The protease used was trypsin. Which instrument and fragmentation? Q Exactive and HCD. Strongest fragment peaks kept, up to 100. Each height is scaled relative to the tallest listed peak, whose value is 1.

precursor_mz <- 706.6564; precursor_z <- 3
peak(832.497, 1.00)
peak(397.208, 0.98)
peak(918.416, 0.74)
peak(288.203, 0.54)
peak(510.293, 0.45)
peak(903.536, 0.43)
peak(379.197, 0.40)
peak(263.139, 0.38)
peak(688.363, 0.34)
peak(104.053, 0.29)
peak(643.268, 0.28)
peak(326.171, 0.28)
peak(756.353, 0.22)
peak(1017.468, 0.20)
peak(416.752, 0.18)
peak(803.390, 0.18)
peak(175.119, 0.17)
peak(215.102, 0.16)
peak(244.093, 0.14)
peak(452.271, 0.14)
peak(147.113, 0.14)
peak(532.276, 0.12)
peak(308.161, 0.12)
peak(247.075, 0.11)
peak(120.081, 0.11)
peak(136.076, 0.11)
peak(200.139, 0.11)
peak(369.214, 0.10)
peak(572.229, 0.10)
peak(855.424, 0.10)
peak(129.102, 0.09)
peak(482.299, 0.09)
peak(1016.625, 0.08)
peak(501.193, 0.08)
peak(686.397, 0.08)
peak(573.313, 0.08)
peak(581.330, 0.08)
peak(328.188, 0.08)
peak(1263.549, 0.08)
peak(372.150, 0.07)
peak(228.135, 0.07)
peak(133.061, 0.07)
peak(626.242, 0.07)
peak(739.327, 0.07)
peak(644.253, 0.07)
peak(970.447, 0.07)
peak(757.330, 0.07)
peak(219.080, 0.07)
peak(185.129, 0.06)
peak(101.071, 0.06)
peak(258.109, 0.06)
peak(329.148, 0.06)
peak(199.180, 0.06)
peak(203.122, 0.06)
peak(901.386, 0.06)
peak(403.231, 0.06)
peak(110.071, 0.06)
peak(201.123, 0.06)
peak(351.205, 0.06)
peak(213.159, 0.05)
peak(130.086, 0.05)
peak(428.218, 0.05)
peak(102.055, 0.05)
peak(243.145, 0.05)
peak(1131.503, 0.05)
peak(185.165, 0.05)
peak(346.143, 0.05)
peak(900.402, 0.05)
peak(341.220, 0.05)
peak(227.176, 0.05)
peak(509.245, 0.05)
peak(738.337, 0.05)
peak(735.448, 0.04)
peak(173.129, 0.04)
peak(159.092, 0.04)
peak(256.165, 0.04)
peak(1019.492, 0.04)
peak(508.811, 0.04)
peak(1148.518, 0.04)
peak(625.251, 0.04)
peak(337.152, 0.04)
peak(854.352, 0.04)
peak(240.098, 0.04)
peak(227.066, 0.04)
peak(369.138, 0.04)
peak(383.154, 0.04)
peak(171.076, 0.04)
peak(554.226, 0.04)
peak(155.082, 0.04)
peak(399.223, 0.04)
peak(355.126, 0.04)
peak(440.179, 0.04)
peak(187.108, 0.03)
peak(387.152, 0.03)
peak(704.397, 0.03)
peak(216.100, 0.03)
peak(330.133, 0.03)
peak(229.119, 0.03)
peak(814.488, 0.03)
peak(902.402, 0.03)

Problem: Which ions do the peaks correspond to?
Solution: 175.119 (y1); 288.203 (y2); 403.231 (y3); 532.276 (y4); 688.363 (y6); 803.390 (y7); 918.416 (y8); 509.245 (y9^2+); 1148.518 (y10); 1263.549 (y11); 244.093 (b2); 372.150 (b3); 501.193 (b4); 572.229 (b5); 643.268 (b6); 756.353 (b7); 855.424 (b8); 970.447 (b9); 900.402 (y8-H2O); 901.386 (y8-NH3); 1131.503 (y10-NH3); 227.066 (b2-NH3); 355.126 (b3-NH3); 554.226 (b5-H2O); 625.251 (b6-H2O); 626.242 (b6-NH3); 738.337 (b7-H2O); 739.327 (b7-NH3); 216.100 (a2); 256.165 (internal-AAL); 328.188 (internal-LVD); 329.148 (internal-QEA); 346.143 (internal-VDM); 387.152 (internal-VN(+0.98)DG); 399.223 (internal-ALVD); 101.071 (imm(Q)); 102.055 (imm(E)); 104.053 (imm(M))

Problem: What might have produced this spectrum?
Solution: DQQEAALVDMVN(+0.98)DGVEDLR
Confidence in the match: fairly high

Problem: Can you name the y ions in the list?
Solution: y1, y2, y3, y4, y6, y7, y8, y9, y10 and y11.

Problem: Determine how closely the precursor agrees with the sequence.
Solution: The mass error is -5.1 ppm, as the calculated m/z is 706.6600.